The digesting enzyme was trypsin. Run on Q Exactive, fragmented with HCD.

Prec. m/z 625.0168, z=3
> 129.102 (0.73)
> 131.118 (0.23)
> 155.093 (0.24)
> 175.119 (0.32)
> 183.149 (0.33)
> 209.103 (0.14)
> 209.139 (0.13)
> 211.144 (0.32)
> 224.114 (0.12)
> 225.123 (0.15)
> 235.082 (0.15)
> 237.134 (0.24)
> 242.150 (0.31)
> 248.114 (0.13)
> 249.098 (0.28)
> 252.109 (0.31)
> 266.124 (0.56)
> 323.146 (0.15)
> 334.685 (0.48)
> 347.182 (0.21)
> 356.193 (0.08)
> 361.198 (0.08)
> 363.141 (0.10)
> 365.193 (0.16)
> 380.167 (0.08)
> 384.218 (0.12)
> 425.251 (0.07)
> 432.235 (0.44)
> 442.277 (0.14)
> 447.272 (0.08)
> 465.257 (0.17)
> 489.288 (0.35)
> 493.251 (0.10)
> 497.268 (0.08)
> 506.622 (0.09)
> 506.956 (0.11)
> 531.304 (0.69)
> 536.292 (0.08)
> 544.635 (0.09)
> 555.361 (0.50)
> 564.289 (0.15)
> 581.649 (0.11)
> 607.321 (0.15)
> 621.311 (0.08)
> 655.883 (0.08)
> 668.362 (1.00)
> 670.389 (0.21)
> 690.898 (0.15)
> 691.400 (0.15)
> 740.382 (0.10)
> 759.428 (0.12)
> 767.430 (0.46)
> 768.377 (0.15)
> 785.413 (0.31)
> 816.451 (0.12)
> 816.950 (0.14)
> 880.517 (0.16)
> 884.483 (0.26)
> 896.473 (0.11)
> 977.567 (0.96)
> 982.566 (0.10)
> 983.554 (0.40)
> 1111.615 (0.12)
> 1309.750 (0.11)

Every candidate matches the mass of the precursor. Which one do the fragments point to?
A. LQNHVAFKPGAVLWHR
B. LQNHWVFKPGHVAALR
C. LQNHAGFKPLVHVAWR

The peptide is LQNHAGFKPLVHVAWR (C).

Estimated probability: 99%
Ions assigned:
175.119 y1
183.149 int. PL-CO
209.103 int. HA
209.139 int. VH-CO
211.144 int. PL
224.114 int. NH-CO
225.123 b2-NH3
237.134 int. VH
242.150 b2
252.109 int. NH
266.124 int. HAG
323.146 int. NHA
334.685 y5 2+
356.193 b3
361.198 y2
380.167 int. QNH
384.218 y6 2+
432.235 y3
447.272 int. PLVH
465.257 a4
489.288 y8 2+
493.251 b4
497.268 b9 2+
506.622 y13 3+
506.956 y13 3+ isotope
531.304 y4
536.292 a5
544.635 y14 3+
564.289 b5
621.311 b6
668.362 y5
690.898 y12 2+
691.400 y12 2+ isotope
740.382 a7
759.428 y13 2+
767.430 y6
768.377 b7
816.451 y14 2+
816.950 y14 2+ isotope
880.517 y7
896.473 b8
977.567 y8
1309.750 y11